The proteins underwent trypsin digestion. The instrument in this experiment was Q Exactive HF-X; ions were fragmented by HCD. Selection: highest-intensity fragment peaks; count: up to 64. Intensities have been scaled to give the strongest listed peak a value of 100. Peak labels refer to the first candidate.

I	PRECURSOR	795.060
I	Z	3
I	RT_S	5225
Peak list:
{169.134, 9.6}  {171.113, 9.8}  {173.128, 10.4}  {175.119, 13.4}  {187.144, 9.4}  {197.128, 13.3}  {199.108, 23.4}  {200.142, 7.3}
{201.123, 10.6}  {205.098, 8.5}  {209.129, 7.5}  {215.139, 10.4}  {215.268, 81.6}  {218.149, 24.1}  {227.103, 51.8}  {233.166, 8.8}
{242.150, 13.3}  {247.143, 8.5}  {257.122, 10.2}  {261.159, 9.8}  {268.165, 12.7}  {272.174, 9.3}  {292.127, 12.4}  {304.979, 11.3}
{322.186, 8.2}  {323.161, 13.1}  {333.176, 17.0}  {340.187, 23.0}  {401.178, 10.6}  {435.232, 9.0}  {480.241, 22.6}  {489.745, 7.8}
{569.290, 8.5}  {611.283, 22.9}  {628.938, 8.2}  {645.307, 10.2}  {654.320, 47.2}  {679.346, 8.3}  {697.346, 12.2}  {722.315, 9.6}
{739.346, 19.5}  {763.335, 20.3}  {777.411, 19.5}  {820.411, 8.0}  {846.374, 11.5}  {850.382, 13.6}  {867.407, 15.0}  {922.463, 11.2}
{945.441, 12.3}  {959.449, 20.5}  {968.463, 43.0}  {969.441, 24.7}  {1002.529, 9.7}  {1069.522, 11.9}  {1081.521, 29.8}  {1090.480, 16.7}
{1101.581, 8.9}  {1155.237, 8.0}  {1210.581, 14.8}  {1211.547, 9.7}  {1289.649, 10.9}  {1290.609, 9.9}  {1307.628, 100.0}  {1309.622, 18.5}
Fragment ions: int. VP-CO = 169.134, int. LT-CO = 187.144, int. VP = 197.128, int. PE-CO = 199.108, y2-NH3 = 201.123, int. LT = 215.139, y2 = 218.149, int. PE = 227.103, int. QQ = 257.122, int. QY = 292.127, y3 = 333.176, int. PEL = 340.187, b4 = 401.178, y4 = 480.241, int. PELTQ = 569.290, y5 = 611.283, y11-H2O(2+) = 645.307, y11(2+) = 654.320, int. PELTQQ = 697.346, y6-NH3 = 722.315, y6 = 739.346, b7 = 763.335, y7-NH3 = 850.382, y7 = 867.407, b9-H2O = 959.449, y8 = 968.463, y9 = 1081.521, y10 = 1210.581, y11-NH3 = 1290.609, y11 = 1307.628
Hits:
1. GSQQYQALTVPELTQQMFDAK | 0.99
PTMs: none | Chemical formula: C104H163N27O35S | Monoisotopic mass: 2382.1526 Da | Order not fixed by the main ion series: G1-Q4, Y5-A7, L8-V10, A20-K21